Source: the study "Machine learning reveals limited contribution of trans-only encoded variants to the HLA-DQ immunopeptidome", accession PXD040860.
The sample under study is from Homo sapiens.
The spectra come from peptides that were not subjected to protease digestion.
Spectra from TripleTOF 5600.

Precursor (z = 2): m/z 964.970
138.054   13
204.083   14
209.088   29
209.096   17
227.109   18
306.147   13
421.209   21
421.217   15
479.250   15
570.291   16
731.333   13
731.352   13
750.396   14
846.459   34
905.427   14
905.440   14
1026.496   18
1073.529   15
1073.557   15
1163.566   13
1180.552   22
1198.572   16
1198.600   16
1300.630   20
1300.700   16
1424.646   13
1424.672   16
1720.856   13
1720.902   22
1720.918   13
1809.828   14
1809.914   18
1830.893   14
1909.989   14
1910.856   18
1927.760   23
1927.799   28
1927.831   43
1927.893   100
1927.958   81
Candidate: (pyro)-QPPPPEPKGDATPEGEKAT
Confidence: 0.90
PTMs: cyclisation to pyroglutamate on the N-terminus; Formula: C84H129N21O31; Theoretical neutral mass: 1927.9163 Da; Matched intensity: 25%; Source protein: Hypoxia up-regulated protein 1 (HYOU1, Q9Y4L1); Organism: Homo sapiens; Precursor neutral mass: 1927.925 Da; Order not fixed by the main ion series: Q1-P2, P4-E6, P7-D10, A11-T12, P13-E14, G15-A18
Ion assignments: 1180.552 (b12-H2O), 421.209 (internal PPPE), 1300.630 (y13), 1026.496 (b10), 209.096 (b2), 570.291 (internal PKGDAT), 1424.672 (b14), 1198.572 (b12), 905.440 (b18++), 1809.828 (b18), 1720.856 (y17), 306.147 (b3), 731.352 (y7)